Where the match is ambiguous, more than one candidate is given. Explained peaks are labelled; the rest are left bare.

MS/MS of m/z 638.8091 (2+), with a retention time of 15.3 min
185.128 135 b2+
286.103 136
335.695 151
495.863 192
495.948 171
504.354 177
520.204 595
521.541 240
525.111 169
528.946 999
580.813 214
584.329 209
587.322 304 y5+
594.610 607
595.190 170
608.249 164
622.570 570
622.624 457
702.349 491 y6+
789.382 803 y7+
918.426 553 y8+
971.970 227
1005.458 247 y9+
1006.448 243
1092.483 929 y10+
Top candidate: LASSESDNANLR
P(correct): 99%
Mods: none
Precursor mass error: -1.5 ppm
Share of listed intensity explained: 38%
Protein match: Protein of centriole 5 (SS50377_14100, V6LQX6)
Organism: Spironucleus salmonicida
Observed mass: 1275.604 Da
Order taken from the database: L1-A2, N8-R12

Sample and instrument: Sample from Spironucleus salmonicida. The study looks at the endocytic system of Giardia lamblia and related metamonads, including clathrin heavy chain (CHC) and light chain across lineages. For Spironucleus salmonicida, HA-tagged CHC interactors were identified by native (non-cross-linked) co-immunoprecipitation, with co-IPs from non-transgenic wild-type parasites as controls. Protease for the digest: trypsin. MS instrument: Orbitrap Fusion Lumos.